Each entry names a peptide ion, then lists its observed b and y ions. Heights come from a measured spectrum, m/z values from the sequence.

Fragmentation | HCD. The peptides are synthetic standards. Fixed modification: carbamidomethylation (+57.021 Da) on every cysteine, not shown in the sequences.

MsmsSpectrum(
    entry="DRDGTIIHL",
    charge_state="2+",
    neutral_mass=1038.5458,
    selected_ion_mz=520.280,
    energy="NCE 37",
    mz=[132.10, 269.16, 272.14, 382.24, 387.16, 444.18, 454.73, 462.77, 545.23, 658.32, 771.40, 908.46],
    intensity=[3, 78, 4, 4, 5, 1, 5, 2, 30, 100, 94, 2],
    annotation=["y_1", "y_2", "b_2", "y_3", "b_3", "b_4", "b_8++", "y_8++", "b_5", "b_6", "b_7", "b_8"]
)

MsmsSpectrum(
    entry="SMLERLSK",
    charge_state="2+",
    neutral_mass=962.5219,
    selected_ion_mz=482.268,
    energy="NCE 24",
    mz=[147.11, 219.08, 234.14, 332.16, 347.23, 365.70, 373.23, 409.22, 438.75, 461.21, 503.33, 617.31, 632.37, 730.39, 745.46, 817.42, 876.50],
    intensity=[17, 48, 12, 7, 3, 1, 39, 2, 28, 3, 15, 6, 36, 12, 100, 22, 2],
    annotation=["y_1", "b_2", "y_2", "b_3", "y_3", "b_6++", "y_6++", "b_7++", "y_7++", "b_4", "y_4", "b_5", "y_5", "b_6", "y_6", "b_7", "y_7"]
)

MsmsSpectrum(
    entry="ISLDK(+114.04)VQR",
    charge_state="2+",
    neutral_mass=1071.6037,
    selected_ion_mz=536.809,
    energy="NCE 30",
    mz=[175.12, 201.12, 303.18, 380.21, 402.25, 429.23, 436.75, 480.27, 644.38, 671.37, 759.41, 770.44, 872.49, 898.50, 959.53],
    intensity=[25, 41, 23, 7, 22, 5, 48, 40, 29, 5, 81, 8, 67, 3, 100],
    annotation=["y_1", "b_2", "y_2", "y_5++", "y_3", "b_4", "y_6++", "y_7++", "y_4", "b_5", "y_5", "b_6", "y_6", "b_7", "y_7"]
)

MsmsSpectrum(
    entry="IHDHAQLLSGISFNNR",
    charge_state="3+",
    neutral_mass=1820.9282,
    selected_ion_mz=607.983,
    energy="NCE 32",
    mz=[175.12, 251.15, 287.64, 289.16, 319.16, 351.67, 366.18, 375.70, 403.20, 404.21, 408.21, 464.75, 503.24, 508.27, 536.78, 550.27, 574.27, 637.31, 702.33, 750.39, 807.41, 815.42, 894.44, 928.50, 1007.53, 1015.53, 1072.55, 1120.61],
    intensity=[6, 7, 2, 3, 3, 79, 3, 2, 13, 2, 49, 13, 6, 6, 7, 25, 14, 100, 48, 14, 41, 37, 87, 8, 14, 1, 7, 3],
    annotation=["y_1", "b_2", "b_5++", "y_2", "y_5++", "b_6++", "b_3", "y_6++", "y_3", "y_7++", "b_7++", "b_8++", "b_4", "b_9++", "b_10++", "y_4", "b_5", "y_5", "b_6", "y_6", "y_7", "b_7", "y_8", "b_8", "y_9", "b_9", "b_10", "y_10"]
)

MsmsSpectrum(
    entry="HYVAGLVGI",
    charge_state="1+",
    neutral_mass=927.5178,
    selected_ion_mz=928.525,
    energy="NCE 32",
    mz=[288.19, 301.13, 400.20, 471.24, 528.26, 641.34, 740.41, 797.43],
    intensity=[6, 100, 57, 38, 45, 98, 58, 15],
    annotation=["y_3", "b_2", "b_3", "b_4", "b_5", "b_6", "b_7", "b_8"]
)

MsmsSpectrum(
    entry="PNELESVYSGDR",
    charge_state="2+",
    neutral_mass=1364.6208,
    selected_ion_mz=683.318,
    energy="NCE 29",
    mz=[175.12, 212.10, 290.15, 341.15, 347.17, 434.20, 454.23, 583.27, 597.26, 634.79, 670.30, 696.33, 769.37, 783.36, 912.41, 932.44, 1025.49, 1154.53, 1268.58],
    intensity=[19, 67, 2, 83, 8, 20, 27, 18, 57, 2, 5, 25, 3, 96, 100, 1, 57, 52, 42],
    annotation=["y_1", "b_2", "y_2", "b_3", "y_3", "y_4", "b_4", "b_5", "y_5", "y_11++", "b_6", "y_6", "b_7", "y_7", "y_8", "b_8", "y_9", "y_10", "y_11"]
)

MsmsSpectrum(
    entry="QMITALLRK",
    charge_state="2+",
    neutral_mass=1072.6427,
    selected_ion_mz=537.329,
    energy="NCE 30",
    mz=[147.11, 260.11, 300.71, 303.21, 351.24, 373.19, 407.78, 416.30, 464.28, 473.30, 529.38, 600.42, 701.47, 814.55, 927.54, 945.59],
    intensity=[7, 31, 1, 9, 18, 12, 13, 17, 31, 5, 22, 46, 100, 79, 2, 10],
    annotation=["y_1", "b_2", "y_5++", "y_2", "y_6++", "b_3", "y_7++", "y_3", "b_8++", "y_8++", "y_4", "y_5", "y_6", "y_7", "b_8", "y_8"]
)

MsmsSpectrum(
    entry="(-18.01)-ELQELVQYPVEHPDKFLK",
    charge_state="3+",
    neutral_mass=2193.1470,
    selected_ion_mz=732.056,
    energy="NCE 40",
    mz=[147.11, 225.12, 260.20, 353.18, 407.27, 442.75, 482.22, 507.27, 535.36, 556.81, 595.31, 605.33, 650.39, 686.87, 747.44, 884.50, 1013.54, 1112.61, 1209.66, 1372.73],
    intensity=[15, 27, 11, 100, 8, 2, 41, 1, 9, 2, 3, 12, 3, 3, 27, 7, 5, 3, 17, 4],
    annotation=["y_1", "b_2", "y_2", "b_3", "y_3", "y_7++", "b_4", "y_8++", "y_4", "y_9++", "b_5", "y_10++", "y_5", "y_11++", "y_6", "y_7", "y_8", "y_9", "y_10", "y_11"]
)

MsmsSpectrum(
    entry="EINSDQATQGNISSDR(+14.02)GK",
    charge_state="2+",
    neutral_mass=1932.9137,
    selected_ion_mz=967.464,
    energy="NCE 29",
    mz=[374.25, 559.24, 576.31, 663.34, 687.29, 688.35, 745.86, 758.33, 789.38, 846.40, 890.47, 947.49, 1075.55, 1176.60, 1247.63, 1375.69, 1490.72, 1577.75],
    intensity=[50, 10, 11, 66, 14, 48, 16, 10, 35, 89, 12, 100, 61, 98, 69, 32, 10, 10],
    annotation=["y_3", "b_5", "y_5", "y_6", "b_6", "y_13++", "y_14++", "b_7", "y_15++", "y_16++", "y_8", "y_9", "y_10", "y_11", "y_12", "y_13", "y_14", "y_15"]
)